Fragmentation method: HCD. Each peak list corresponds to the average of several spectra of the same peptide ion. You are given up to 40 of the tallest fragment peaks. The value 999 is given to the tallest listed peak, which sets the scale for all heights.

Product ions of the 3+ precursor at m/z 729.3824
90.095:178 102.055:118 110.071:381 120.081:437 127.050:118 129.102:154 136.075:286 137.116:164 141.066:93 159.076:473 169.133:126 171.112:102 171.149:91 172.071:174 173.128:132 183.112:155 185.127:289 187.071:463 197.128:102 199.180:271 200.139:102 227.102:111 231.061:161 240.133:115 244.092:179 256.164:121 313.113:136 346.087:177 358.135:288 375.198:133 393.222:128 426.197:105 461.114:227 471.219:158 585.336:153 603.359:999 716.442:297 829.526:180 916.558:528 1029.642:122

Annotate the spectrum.
185.127  y1 +R[+10.0083]
256.164  y2 +A
393.222  y3 +H
603.359  y5 +PL
716.442  y6 +L
829.526  y7 +L
916.558  y8 +S
1029.642  y9 +I
187.071  b2 +DA
244.092  b3 +G
358.135  b4 +N
471.219  b5 +I
159.076  a2
172.071  GN internal
231.061  DD internal
346.087  DDD internal
461.114  DDDD internal
110.071  imm. H

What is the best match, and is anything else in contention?
  DAGNIIIDDDDISLLPLHAR[+10.0083], firm

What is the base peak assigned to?
The peak at m/z 603.359 comes from y5, that is, the last 5 residues (PLHAR), charge 1+.

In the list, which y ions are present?
y1, y2, y3, y5, y6, y7, y8 and y9.

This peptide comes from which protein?
Lipopolysaccharide export system ATP-binding protein LptB (lptB, P0A9V1), residues 56 to 75.

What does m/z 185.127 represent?
m/z: 185.127 | Ion: y1 | Description: the last residue (R), charge 1+